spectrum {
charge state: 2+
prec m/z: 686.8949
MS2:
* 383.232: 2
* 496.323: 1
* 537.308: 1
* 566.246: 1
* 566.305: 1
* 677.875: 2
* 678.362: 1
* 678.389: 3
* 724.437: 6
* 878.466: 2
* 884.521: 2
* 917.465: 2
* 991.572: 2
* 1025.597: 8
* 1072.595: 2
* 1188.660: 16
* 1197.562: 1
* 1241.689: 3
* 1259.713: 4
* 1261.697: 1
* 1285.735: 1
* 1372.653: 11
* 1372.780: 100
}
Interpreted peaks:
- 496.32: y4
- 724.44: y6
- 1025.60: y8
- 1188.66: y9
- 1241.69: y10-H2O
- 1072.60: b9-NH3
- 1372.78: parent
Potential peptides:
#1 LAYSK(+86.04)DLIVHK (90%)
Mods: hydroxyisobutyrylation on K5 | Theoretical neutral mass: 1371.7762 Da | Precursor error: -0.7 ppm | Organism: Mus musculus

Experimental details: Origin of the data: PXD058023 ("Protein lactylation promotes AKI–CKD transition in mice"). Sample from Mus musculus. The sample: material: kidney. Proteins were proteolysed with trypsin. The measurements were made on timsTOF Pro. Charge deconvolution was applied to those fragments whose charge was readable.